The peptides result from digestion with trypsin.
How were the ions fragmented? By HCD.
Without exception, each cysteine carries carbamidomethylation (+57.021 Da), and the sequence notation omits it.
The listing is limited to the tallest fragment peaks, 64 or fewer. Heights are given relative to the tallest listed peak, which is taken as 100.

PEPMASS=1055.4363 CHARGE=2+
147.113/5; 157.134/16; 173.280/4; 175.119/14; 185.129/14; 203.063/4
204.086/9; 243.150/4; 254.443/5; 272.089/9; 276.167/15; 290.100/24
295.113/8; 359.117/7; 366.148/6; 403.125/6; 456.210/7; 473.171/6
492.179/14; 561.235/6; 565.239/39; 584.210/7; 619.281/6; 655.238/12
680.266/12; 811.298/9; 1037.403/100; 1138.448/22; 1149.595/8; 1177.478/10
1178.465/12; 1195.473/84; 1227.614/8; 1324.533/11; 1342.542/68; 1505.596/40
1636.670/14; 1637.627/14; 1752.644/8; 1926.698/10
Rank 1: AISSDMYFGTPEMDCETR (almost certain, 99%)
Modified residues: only the fixed ones
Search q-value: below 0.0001
Fragment matches:
1037.403	y8
1195.473	y10
1342.542	y11
1505.596	y12
565.239	y4
290.100	int SSD
1138.448	y9
157.134	a2
276.167	y2
185.129	b2
175.119	y1
680.266	y5
1324.533	y11-H2O
811.298	y6
272.089	int SSD-H2O
295.113	int MY
456.210	b5-H2O
473.171	int PEMD